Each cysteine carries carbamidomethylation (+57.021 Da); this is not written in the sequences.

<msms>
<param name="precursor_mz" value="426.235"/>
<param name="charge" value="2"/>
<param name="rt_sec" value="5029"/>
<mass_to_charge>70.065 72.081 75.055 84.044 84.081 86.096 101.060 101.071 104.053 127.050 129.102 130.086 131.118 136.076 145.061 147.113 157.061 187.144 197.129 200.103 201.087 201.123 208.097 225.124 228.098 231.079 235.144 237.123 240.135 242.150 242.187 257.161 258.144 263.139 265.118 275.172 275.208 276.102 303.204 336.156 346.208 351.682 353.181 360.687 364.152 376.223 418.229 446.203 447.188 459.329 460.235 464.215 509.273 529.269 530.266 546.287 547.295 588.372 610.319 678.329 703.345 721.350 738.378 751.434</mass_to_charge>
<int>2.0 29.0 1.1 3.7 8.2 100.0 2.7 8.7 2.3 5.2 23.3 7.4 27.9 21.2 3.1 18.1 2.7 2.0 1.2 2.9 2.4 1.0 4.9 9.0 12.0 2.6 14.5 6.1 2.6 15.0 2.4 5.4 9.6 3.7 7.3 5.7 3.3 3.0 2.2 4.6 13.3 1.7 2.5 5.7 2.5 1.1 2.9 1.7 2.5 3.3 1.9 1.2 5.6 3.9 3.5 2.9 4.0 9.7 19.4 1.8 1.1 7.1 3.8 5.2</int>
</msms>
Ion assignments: 147.113 -> y1; 275.172 -> y2; 346.208 -> y3; 509.273 -> y4; 610.319 -> y5; 738.378 -> y6; 242.150 -> b2; 129.102 -> y1-H2O; 130.086 -> y1-NH3; 257.161 -> y2-H2O; 258.144 -> y2-NH3; 721.350 -> y6-NH3; 360.687 -> y6-H2O++; 225.124 -> b2-NH3; 200.103 -> internal AQ; 237.123 -> internal TY-CO; 265.118 -> internal TY; 336.156 -> internal TYA; 464.215 -> internal QTYA; 84.044 -> Imm-Q-NH3; 84.081 -> Imm-K-NH3; 86.096 -> Imm-L/I; 101.071 -> Imm-Q; 136.076 -> Imm-Y
Interpretation: LQTYAQK - 0.99
PTMs: none | Explained intensity: 63% | Backbone bonds with an ion: 6 of 6 | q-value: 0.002 | Measured neutral mass: 850.455 Da | Order taken from the database: none

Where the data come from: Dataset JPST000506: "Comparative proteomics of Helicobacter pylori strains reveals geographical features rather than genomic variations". Recorded for this sample: organism: Helicobacter pylori. Proteolytic enzyme: trypsin.